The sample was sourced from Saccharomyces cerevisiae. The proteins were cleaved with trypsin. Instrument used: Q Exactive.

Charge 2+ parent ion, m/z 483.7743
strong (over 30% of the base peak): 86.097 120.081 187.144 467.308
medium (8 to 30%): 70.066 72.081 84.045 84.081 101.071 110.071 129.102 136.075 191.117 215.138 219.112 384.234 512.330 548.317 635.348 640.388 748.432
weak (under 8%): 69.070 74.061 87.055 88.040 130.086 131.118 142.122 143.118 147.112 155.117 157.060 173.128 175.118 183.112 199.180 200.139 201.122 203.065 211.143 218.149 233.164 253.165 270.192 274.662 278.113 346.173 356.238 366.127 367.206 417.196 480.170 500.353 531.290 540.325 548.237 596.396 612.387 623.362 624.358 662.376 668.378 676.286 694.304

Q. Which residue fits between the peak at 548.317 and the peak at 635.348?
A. The two peaks differ by 87.031; this matches serine (S), residue mass 87.032.

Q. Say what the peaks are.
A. y1 175.118 | y4 548.317 | y4++ 274.662 | y5 635.348 | y6 748.432 | b2 219.112 | y4-NH3 531.290 | a2 191.117 | int. LS-CO 173.128 | int. LS-H2O 183.112 | int. LS 201.122 | int. PL 211.143 | immonium P 70.066 | immonium L/I 86.097 | immonium F 120.081 | immonium Y 136.075

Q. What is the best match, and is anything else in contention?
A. AFLSPLYR (95%)

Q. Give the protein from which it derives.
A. Peroxisomal biogenesis factor 2 (PEX2, P32800), residues 140 to 147.

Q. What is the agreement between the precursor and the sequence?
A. +0.6 ppm, based on a calculated m/z of 483.7740.

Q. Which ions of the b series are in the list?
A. b2.

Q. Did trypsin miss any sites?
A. No missed sites.